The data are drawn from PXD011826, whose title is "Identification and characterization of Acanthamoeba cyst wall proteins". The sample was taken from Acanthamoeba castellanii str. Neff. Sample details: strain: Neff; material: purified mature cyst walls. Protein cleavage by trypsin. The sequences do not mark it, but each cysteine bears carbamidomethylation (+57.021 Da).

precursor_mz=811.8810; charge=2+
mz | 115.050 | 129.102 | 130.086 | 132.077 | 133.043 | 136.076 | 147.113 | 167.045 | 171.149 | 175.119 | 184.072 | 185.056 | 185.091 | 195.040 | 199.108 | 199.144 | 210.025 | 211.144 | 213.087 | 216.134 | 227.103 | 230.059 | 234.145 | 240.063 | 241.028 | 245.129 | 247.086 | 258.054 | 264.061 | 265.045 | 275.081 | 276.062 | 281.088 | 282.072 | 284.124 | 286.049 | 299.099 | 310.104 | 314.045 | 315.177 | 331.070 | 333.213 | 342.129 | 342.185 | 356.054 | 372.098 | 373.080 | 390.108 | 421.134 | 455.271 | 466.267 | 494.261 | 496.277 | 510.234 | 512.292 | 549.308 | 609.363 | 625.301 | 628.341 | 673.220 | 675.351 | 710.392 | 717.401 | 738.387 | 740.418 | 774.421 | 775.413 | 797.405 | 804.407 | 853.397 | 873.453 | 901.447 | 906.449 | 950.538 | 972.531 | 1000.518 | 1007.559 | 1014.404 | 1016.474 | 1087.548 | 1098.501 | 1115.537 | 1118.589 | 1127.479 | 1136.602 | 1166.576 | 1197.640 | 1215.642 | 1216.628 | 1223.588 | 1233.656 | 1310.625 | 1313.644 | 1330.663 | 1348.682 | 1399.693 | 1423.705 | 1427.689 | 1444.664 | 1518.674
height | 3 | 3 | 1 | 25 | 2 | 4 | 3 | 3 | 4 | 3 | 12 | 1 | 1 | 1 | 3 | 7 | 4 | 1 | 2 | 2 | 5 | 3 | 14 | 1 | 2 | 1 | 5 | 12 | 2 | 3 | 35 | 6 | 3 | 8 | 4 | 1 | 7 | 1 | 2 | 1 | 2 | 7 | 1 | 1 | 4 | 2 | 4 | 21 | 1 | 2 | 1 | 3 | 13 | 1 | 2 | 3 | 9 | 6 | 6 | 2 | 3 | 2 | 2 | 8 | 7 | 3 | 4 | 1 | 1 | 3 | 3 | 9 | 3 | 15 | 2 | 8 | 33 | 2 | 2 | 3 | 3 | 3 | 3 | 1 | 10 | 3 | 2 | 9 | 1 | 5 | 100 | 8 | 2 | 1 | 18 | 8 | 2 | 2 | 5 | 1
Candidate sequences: {"NCDPEGPLMLYVSK": "99%"}
Modifications: only the fixed ones
Molecular formula: C70H111N17O23S2
Precursor mass error: -0.3 ppm
Protein: Eukaryotic translation elongation factor 2, putative (ACA1_220140, L8GT20)
Species: Acanthamoeba castellanii
Residues the ladder does not order: N1-C2, P7-M9
What each peak is: y11 1233.656, b2 275.081, y9 1007.559, b3 390.108, y12 1348.682, y8 950.538, y2 234.145, y4 496.277, b2-NH3 258.054, y10 1136.602, y5 609.363, y11-H2O 1215.642, y3 333.213, internal PEGPLM 625.301, a2 247.086, internal PE 227.103, b3-NH3 373.080, internal PEG 284.124, Y immonium 136.076, y1-H2O 129.102, internal PEGPL 494.261, y1 147.113, internal PE-CO 199.108, y10-H2O 1118.589, y2-H2O 216.134, internal PLMLYV 717.401, C(cam) immonium 133.043, internal PLML 455.271, b6 673.220, internal DP 213.087, b3-H2O 372.098, b9 1014.404, internal DP-CO 185.091, internal DPE 342.129, y12-H2O 1330.663, internal LM 245.129, internal PLM 342.185, y11-NH3 1216.628, y1-NH3 130.086, b10 1127.479, internal PL 211.144